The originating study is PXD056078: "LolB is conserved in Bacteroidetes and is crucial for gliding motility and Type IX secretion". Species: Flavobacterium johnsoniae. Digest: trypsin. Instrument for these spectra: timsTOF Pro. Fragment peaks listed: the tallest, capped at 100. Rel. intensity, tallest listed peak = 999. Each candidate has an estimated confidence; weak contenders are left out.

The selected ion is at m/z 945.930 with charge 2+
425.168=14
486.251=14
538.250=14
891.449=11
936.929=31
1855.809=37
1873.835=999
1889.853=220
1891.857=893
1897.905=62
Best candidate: QPSELSDEDYKNFYR
Assignment confidence: 60%
Also possible: something else, probability 40%
Annotation: 425.17 [b4-NH3]; 538.25 [b5-NH3]; 936.93 [precursor-H2O^2]